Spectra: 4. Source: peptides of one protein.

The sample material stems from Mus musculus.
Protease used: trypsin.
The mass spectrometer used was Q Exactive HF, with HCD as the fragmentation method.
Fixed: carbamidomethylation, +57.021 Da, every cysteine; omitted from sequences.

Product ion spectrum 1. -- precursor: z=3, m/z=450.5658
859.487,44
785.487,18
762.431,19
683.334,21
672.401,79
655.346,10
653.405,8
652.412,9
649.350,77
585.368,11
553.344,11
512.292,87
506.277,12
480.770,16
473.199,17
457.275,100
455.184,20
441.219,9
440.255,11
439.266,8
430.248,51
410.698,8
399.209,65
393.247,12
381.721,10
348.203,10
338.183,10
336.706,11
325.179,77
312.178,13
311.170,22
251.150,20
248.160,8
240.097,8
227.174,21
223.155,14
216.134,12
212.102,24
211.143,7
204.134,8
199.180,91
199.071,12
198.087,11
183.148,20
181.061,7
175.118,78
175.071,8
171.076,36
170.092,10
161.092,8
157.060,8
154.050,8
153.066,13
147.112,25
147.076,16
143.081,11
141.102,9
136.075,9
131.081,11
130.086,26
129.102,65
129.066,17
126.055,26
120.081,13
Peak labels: y(1) +R = 175.118; y(2) +H = 312.178; y(3) +S = 399.209; y(4) +L = 512.292; y(5) +H = 649.350; y(5)^2 = 325.179; y(6) +L = 762.431; y(6)^2 = 381.721; y(7) +P = 859.487; y(7)^2 = 430.248; y(8)^2 +T = 480.770; b(2)-H2O = 198.087; b(2)-NH3 = 199.071; b(5)-H2O = 473.199; b(7)-H2O = 683.334; b(8)-H2O^2 = 410.698; int(HLS) = 338.183; int(PLH) = 348.203
Matches:
1. QSSSTPLHLSHR (prob. 99%)

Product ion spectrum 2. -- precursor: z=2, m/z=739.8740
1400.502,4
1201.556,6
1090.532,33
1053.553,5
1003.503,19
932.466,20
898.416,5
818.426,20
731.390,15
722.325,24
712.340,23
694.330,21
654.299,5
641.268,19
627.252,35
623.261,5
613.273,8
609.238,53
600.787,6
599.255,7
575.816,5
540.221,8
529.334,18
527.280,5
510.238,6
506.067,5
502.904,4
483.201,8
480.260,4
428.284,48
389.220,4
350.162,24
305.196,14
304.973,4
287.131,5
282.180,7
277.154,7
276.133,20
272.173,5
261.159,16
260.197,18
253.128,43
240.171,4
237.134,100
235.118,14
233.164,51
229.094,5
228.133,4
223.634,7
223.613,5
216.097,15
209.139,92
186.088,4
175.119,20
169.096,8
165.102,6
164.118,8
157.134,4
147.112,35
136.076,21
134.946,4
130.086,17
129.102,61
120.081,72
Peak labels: y(1) +K = 147.112; y(2) +L = 260.197; y(4) +PA = 428.284; y(5) +T = 529.334; y(7) +SD = 731.390; y(8) +S = 818.426; y(9) +N = 932.466; y(10) +A = 1003.503; y(11) +S = 1090.532; b(2) +LF = 261.159; b(3) +Q = 389.220; y(1)-H2O = 129.102; y(1)-NH3 = 130.086; y(12)-H2O^2 = 600.787; b(12)-H2O = 1201.556; a(2) = 233.164; int(PAL) = 282.180; imm(F) = 120.081
Matches:
1. LFQSANSSDTPALK (prob. 99%)

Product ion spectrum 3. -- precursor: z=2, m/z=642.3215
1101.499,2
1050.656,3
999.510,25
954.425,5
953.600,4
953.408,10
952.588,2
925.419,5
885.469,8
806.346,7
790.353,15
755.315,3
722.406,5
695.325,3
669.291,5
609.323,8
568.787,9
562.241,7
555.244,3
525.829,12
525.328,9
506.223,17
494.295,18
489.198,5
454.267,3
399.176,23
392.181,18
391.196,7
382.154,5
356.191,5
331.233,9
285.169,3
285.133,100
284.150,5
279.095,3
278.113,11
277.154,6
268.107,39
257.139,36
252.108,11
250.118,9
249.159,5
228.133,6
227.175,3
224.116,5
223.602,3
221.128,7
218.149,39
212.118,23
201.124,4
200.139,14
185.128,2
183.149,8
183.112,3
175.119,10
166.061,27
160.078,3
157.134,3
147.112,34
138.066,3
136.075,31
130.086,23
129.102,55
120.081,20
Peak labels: y(1) +K = 147.112; y(2) +A = 218.149; y(3) +L = 331.233; y(4) +Y = 494.295; y(5) +D = 609.323; y(6) +L = 722.406; y(7) +Y = 885.469; y(8) +N = 999.510; y(9)^2 +H = 568.787; b(2) +FH = 285.133; b(3) +N = 399.176; b(4) +Y = 562.241; b(6) +LD = 790.353; b(7) +Y = 953.408; y(1)-H2O = 129.102; y(1)-NH3 = 130.086; y(2)-H2O = 200.139; y(2)-NH3 = 201.124; b(3)-NH3 = 382.154; a(2) = 257.139; a(7) = 925.419; int(LA-CO) = 157.134; int(LA) = 185.128; int(HN-CO) = 224.116; int(YL-CO) = 249.159; int(NY-CO) = 250.118; int(HN) = 252.108; int(YL) = 277.154; int(NY) = 278.113; int(DY) = 279.095; int(NYL) = 391.196; int(YLD) = 392.181; int(NYLD) = 506.223; int(YLDY) = 555.244; imm(F) = 120.081; imm(Y) = 136.075
Matches:
1. FHNYLDYLAK (prob. 99%)

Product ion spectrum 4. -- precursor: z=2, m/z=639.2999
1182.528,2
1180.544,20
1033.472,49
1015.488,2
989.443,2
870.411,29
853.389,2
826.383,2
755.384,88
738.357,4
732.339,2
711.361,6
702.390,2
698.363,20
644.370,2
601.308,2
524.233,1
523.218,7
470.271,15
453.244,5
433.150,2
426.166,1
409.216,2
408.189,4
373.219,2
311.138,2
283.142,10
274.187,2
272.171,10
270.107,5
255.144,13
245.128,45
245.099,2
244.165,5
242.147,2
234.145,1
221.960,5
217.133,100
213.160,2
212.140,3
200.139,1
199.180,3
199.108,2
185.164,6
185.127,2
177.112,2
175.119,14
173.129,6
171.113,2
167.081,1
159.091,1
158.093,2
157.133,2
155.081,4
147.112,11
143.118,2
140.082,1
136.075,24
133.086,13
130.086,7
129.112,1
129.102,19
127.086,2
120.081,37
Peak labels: y(1) +R = 175.119; y(2) +P = 272.171; y(3) +T = 373.219; y(4) +P = 470.271; y(5) +M = 601.308; y(6) +P = 698.363; y(7) +G = 755.384; y(8) +D = 870.411; y(9) +Y = 1033.472; y(10) +F = 1180.544; b(2) +PF = 245.128; b(3) +Y = 408.189; b(4) +D = 523.218; y(1)-NH3 = 158.093; y(2)-NH3 = 255.144; y(4)-NH3 = 453.244; y(7)-NH3 = 738.357; y(8)-NH3 = 853.389; a(2) = 217.133; int(GP-CO) = 127.086; int(GP) = 155.081; int(PT-CO) = 171.113; int(PT) = 199.108; int(DGP) = 270.107; int(FY-CO) = 283.142; int(FY) = 311.138; int(FYD) = 426.166; imm(F) = 120.081; imm(R) = 129.112; imm(Y) = 136.075
Matches:
1. PFYDGPMPTPR (prob. 99%)

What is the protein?
WD repeat and HMG-box DNA-binding protein 1 (Wdhd1, P59328).

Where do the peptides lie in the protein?
PFYDGPMPTPR (412-422), QSSSTPLHLSHR (427-438), FHNYLDYLAK (728-737), LFQSANSSDTPALK (877-890).

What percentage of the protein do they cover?
In residues: 47 of 1117, or 4%.